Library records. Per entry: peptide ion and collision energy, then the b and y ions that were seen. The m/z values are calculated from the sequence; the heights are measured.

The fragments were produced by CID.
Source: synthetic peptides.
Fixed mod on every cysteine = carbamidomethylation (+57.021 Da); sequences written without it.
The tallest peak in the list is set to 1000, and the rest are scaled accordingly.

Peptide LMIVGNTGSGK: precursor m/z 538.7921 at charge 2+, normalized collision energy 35
'832.452','1000' <y9>
'719.368','726' <y8>
'620.300','625' <y7>
'245.132','500' <b2>
'358.216','362' <b3>
'457.284','330' <b4>
'416.730','261' <y9^2>
'482.250','117' <y10^2>
'563.278','91' <y6>
'963.493','80' <y10>
'348.188','75' <y4>
'729.396','72' <b7>
'514.306','70' <b5>
'930.471','62' <b10>
'360.188','39' <y8^2>
'449.235','32' <y5>
'873.450','30' <b9>
'291.166','25' <y3>
'204.134','19' <y2>
'225.121','14' <y5^2>
'786.418','9' <b8>

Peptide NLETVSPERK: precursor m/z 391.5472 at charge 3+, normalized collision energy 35
'473.254','1000' <y8^2>
'228.134','147' <b2>
'408.732','124' <y7^2>
'529.796','112' <y9^2>
'357.177','105' <b3>
'308.674','57' <y5^2>
'358.208','42' <y6^2>
'265.158','27' <y4^2>
'458.225','20' <b4>
'513.764','14' <b9^2>
'616.341','11' <y5>
'303.214','9' <y2>
'152.111','6' <y2^2>
'557.293','5' <b5>
'147.113','4' <y1>
'644.325','2' <b6>
'432.257','2' <y3>
'715.410','2' <y6>
'870.420','1' <b8>
'816.457','1' <y7>
'741.378','1' <b7>

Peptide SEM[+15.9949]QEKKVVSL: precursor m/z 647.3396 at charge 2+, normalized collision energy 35
'538.276','1000' <b9^2>
'539.302','511' <y9^2>
'581.792','282' <b10^2>
'488.742','201' <b8^2>
'976.477','195' <b8>
'673.461','153' <y6>
'621.218','149' <b5>
'545.366','142' <y5>
'1075.545','115' <b9>
'492.176','114' <b4>
'877.408','106' <b7>
'219.134','88' <y2>
'318.202','74' <y3>
'217.082','51' <b2>
'364.117','49' <b3>
'802.503','44' <y7>
'930.562','36' <y8>
'417.271','23' <y4>
'1077.597','12' <y9>
'749.313','10' <b6>
'375.160','9' <b6^2>
'273.186','2' <y5^2>

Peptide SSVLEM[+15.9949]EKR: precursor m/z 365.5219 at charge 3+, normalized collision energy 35
'460.723','1000' <b8^2>
'460.747','1000' <y7^2>
'411.213','480' <y6^2>
'175.071','161' <b2>
'175.119','161' <y1>
'504.263','161' <y8^2>
'354.671','104' <y5^2>
'274.140','36' <b3>
'290.150','21' <y4^2>
'387.224','11' <b4>
'303.214','8' <y2>
'708.334','4' <y5>
'579.292','3' <y4>
'516.266','2' <b5>
'152.111','2' <y2^2>
'216.632','1' <y3^2>
'663.302','1' <b6>

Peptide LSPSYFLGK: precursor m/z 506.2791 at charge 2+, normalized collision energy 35
'406.221','1000' <y7^2>
'811.435','288' <y7>
'201.123','80' <b2>
'449.737','10' <y8^2>
'898.467','8' <y8>
'627.350','7' <y5>
'714.382','6' <y6>
'808.424','4' <b7>
'464.287','4' <y4>
'385.208','2' <b4>
'204.134','2' <y2>
'317.218','2' <y3>
'695.340','2' <b6>
'865.445','2' <b8>
'548.271','2' <b5>
'298.176','1' <b3>
'147.113','1' <y1>
'232.647','1' <y4^2>

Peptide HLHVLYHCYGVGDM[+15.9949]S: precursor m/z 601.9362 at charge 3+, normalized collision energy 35
'690.338','1000' <b11^2>
'776.362','882' <b13^2>
'581.224','585' <y6>
'849.879','331' <b14^2>
'718.848','181' <b12^2>
'640.803','143' <b10^2>
'425.134','81' <y4>
'612.293','67' <b9^2>
'530.761','50' <b8^2>
'253.085','31' <y2>
'450.746','30' <b7^2>
'524.202','24' <y5>
'251.150','22' <b2>
'368.112','13' <y3>
'487.278','10' <b4>
'763.425','9' <b6>
'900.484','8' <b7>
'382.216','6' <b6^2>
'521.192','5' <y9^2>
'708.800','5' <y12^2>
'904.318','4' <y8>
'388.209','4' <b3>
'659.266','4' <y11^2>
'744.287','4' <y7>
'244.142','3' <b4^2>
'300.684','2' <b5^2>
'1204.440','2' <y10>
'833.871','2' <y14^2>
'1041.376','1' <y9>
'1223.578','1' <b9>
'1280.599','1' <b10>
'600.362','1' <b5>
'1317.524','1' <y11>
'602.724','1' <y10^2>
'1379.668','1' <b11>
'194.608','1' <b3^2>

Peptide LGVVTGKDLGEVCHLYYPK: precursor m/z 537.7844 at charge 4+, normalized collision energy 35
'560.280','1000' <y14^3>
'633.303','930' <y10^2>
'660.008','855' <y17^3>
'270.181','343' <b3>
'490.737','267' <y7^2>
'747.358','240' <y12^2>
'171.113','222' <b2>
'689.845','210' <y11^2>
'369.250','147' <b4>
'442.266','124' <b9^2>
'604.792','117' <y9^2>
'570.292','113' <y4>
'470.297','111' <b5>
'890.440','109' <y15^2>
'422.538','92' <y10^3>
'385.724','91' <b8^2>
'683.376','86' <y5>
'770.441','85' <b8>
'407.229','80' <y3>
'244.166','75' <y2>
'410.721','65' <y6^2>
'655.414','64' <b7>
'820.435','61' <y6>
'839.917','60' <y14^2>
'460.232','55' <y11^3>
'871.451','53' <b16^2>
'489.254','46' <b14^3>
'342.192','41' <y5^2>
'980.466','36' <y7>
'584.832','33' <b12^2>
'940.546','33' <b10>
'883.525','31' <b9>
'527.319','24' <b6>
'789.919','24' <b15^2>
'668.008','23' <b18^3>
'635.657','22' <b17^3>
'328.211','20' <b7^2>
'733.377','16' <b14^2>
'811.406','16' <y13^2>
'327.493','15' <y7^3>
'498.575','14' <y12^3>
'360.516','9' <y8^3>
'541.273','8' <y13^3>
'1069.589','6' <b11>
'664.848','6' <b13^2>
'403.530','4' <y9^3>
'1079.534','3' <y8>
'1378.682','3' <y11>
'989.509','2' <y17^2>
'1265.598','2' <y10>

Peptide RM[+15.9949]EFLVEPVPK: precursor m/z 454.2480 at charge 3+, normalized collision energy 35
'668.398','1000' <y6>
'396.707','966' <b6^2>
'440.287','848' <y4>
'569.329','837' <y5>
'693.339','814' <b5>
'334.703','734' <y6^2>
'580.255','625' <b4>
'347.173','561' <b5^2>
'290.631','237' <b4^2>
'559.289','230' <b9^2>
'244.166','207' <y2>
'391.245','178' <y7^2>
'792.407','175' <b6>
'461.229','147' <b7^2>
'433.186','136' <b3>
'781.482','96' <y7>
'220.647','76' <y4^2>
'285.168','69' <y5^2>
'607.816','49' <b10^2>
'921.450','47' <b7>
'509.755','32' <b8^2>
'217.097','18' <b3^2>
'343.234','14' <y3>
'147.113','13' <y1>
'304.144','12' <b2>
'529.300','5' <y9^2>
'464.779','2' <y8^2>
'1117.571','2' <b9>
'1018.503','1' <b8>
'172.121','1' <y3^2>
'928.550','1' <y8>